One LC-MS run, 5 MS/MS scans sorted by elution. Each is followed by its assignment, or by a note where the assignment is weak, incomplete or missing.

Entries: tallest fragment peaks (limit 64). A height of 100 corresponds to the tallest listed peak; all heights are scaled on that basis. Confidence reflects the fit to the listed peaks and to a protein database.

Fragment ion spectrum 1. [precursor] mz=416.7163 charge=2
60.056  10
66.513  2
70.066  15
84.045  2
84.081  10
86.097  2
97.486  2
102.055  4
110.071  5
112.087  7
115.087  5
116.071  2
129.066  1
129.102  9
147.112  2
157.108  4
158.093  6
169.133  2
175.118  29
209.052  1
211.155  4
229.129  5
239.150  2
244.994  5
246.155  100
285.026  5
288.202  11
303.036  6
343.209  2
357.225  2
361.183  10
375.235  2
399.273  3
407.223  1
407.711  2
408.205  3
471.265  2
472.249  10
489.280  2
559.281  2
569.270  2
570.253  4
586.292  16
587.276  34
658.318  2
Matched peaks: 175.12 -> y1, 246.16 -> y2, 361.18 -> y3, 357.23 -> b3, 472.25 -> b4, 587.28 -> b5, 658.32 -> b6, 157.11 -> y1-H2O, 158.09 -> y1-NH3, 229.13 -> y2-NH3, 239.15 -> b2-NH3, 569.27 -> b5-H2O, 570.25 -> b5-NH3, 559.28 -> a5, 407.71 -> parent-H2O²⁺, 408.21 -> parent-NH3²⁺, 112.09 -> immonium R-NH3
Candidate sequences:
* RVTN[+0.9840]DAR: very likely, 95%
Error: -2.2 ppm
Explained intensity: 63%
Order not fixed by the main ion series: R1-T3

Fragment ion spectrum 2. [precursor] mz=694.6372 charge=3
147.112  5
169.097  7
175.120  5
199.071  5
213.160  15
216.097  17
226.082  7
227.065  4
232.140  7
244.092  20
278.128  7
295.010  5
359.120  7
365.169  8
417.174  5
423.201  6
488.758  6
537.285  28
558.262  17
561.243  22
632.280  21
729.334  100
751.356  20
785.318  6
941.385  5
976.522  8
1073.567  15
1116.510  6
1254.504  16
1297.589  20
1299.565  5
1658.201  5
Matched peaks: 175.12 -> y1, 278.13 -> y2, 561.24 -> y5, 632.28 -> y6, 729.33 -> y7, 365.17 -> y7²⁺, 1297.59 -> y13, 244.09 -> b2, 359.12 -> b3, 785.32 -> b7, 1254.50 -> b12, 226.08 -> b2-H2O, 227.07 -> b2-NH3, 216.10 -> a2, 169.10 -> int PA
Candidate sequences:
* NEDFAAHPGEDAVPAGPECR: very likely, 90%
Error: -0.5 ppm
Explained intensity: 62%
Order not fixed by the main ion series: N1-E2, F4-H7, P8-A12, G16-E18

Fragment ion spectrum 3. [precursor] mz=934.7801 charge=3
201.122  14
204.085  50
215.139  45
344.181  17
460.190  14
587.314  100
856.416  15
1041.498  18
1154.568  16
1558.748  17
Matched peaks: 587.31 -> y5, 856.42 -> y8, 1041.50 -> y10, 215.14 -> b2, 344.18 -> b3, 201.12 -> int SL
Candidate sequences:
* TIELNSTGSYSHELDLGQGPDPSLDR at M+1: toss-up, 60%
* none of these: toss-up, 40%

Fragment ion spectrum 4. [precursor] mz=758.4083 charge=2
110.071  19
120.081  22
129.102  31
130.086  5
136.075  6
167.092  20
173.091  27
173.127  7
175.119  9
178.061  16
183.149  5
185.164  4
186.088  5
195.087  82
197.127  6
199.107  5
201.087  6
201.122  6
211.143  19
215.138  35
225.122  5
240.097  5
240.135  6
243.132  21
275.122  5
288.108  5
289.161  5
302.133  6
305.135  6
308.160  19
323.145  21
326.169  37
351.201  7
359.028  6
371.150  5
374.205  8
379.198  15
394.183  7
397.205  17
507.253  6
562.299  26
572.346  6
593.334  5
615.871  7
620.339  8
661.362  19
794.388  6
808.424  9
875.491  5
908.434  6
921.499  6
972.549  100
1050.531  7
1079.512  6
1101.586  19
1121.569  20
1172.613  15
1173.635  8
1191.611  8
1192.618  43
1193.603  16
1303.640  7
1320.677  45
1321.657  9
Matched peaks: 562.30 -> y5, 661.36 -> y6, 875.49 -> y8, 972.55 -> y9, 1101.59 -> y10, 1172.61 -> y11, 243.13 -> b2, 129.10 -> y1-H2O, 130.09 -> y1-NH3, 225.12 -> b2-H2O, 326.17 -> b3-H2O, 397.21 -> b4-H2O, 215.14 -> a2, 302.13 -> int TAE
Candidate sequences:
* ELTAEPTIVAQLCK: near certain, 99%
Error: +0.4 ppm
Explained intensity: 36%
Order not fixed by the main ion series: E1-L2, T7-I8, A10-K14

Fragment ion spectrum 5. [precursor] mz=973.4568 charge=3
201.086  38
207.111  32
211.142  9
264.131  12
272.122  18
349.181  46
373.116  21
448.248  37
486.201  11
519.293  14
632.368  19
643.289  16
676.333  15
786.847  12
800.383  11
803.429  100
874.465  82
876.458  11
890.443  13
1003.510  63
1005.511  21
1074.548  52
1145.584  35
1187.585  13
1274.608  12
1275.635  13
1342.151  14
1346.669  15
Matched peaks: 349.18 -> y3, 448.25 -> y4, 632.37 -> y6, 803.43 -> y8, 874.47 -> y9, 1003.51 -> y10, 1074.55 -> y11, 1145.58 -> y12, 1187.59 -> b12-H3PO4, 201.09 -> int EA, 211.14 -> int PI, 272.12 -> int EAA
Candidate sequences:
* LDSPPPS[+79.9663]PITEASEAAEAAEAGNLAVSSR at M+1: toss-up, 40%
* LDS[+79.9663]PPPSPITEASEAAEAAEAGNLAVSSR at M+1: toss-up, 40%
* none of these: long shot, 20%

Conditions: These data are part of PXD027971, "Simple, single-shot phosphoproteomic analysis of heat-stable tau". The study covers Macaca mulatta and Rattus norvegicus. The sample: material: dorsolateral prefrontal cortex; time: 7 years of age; age group: young; extract: heat-stable fraction, total lysate (unenriched). Proteolysis: trypsin. Mass spectrometer used: Q Exactive.